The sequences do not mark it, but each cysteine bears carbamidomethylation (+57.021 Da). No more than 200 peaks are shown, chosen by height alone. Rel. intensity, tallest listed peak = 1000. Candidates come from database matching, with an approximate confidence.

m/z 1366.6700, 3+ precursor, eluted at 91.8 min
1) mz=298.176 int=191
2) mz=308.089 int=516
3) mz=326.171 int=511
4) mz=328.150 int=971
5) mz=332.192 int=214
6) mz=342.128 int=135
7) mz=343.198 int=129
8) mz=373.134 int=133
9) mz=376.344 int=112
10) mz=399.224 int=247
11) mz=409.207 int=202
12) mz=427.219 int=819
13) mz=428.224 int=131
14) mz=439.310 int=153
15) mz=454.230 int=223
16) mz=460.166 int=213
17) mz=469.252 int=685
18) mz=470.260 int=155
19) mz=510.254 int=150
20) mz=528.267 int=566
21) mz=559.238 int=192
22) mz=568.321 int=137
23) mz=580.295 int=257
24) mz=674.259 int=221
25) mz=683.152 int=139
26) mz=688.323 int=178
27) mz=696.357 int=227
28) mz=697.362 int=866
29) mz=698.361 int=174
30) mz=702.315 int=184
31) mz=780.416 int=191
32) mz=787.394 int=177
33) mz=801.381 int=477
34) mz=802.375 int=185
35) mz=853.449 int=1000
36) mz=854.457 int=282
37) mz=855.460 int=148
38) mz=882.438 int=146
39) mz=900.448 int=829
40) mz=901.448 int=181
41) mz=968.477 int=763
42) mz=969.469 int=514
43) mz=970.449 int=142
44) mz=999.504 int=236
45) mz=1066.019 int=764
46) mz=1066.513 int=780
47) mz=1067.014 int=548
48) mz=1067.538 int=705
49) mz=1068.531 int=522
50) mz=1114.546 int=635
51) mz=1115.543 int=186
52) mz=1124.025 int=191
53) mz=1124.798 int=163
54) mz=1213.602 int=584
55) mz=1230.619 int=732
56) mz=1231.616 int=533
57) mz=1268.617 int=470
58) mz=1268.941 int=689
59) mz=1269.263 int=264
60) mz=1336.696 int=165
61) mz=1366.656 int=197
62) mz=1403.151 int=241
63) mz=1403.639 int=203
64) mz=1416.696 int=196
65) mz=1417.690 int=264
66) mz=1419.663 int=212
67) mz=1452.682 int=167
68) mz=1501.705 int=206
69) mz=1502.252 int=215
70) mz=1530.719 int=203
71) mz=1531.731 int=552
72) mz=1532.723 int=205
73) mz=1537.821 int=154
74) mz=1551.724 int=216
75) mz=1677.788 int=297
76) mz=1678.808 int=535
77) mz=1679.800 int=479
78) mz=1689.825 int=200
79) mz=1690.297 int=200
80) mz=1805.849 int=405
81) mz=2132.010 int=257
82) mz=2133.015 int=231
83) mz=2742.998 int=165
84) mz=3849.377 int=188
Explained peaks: y3 332.192; y4 469.252; y5 568.321; y6 697.362; y8 853.449; y9 968.477; y10 1067.538; y11 1230.619; y12 1416.696; y11-NH3 1213.602; precursor^3 1366.656; internal PEV 326.171; internal TPE 328.150; internal EDP 342.128; internal TPEV 427.219; internal PEVQ 454.230; internal TPEV 13C 428.224; y4 13C 470.260; y6 13C 698.361; y8 13C 854.457; y8 13C2 855.460; y11 13C 1231.616; y12 13C 1417.690
Call: (carb)-SRTPEVTCVVVDVSHEDPEVQFKWYVDGVEVHNAK, probable
Precursor mass error: +7.1 ppm
Explained intensity: 37%
Bonds covered: 9 of 34
Organism: Homo sapiens

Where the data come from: Sample origin: Homo sapiens. Sample conditions: material: serum antibodies; extract: desmoglein affinity column unbound fraction; method: LC-MS/MS, Q Exactive Plus. MS2 fragmentation method: HCD.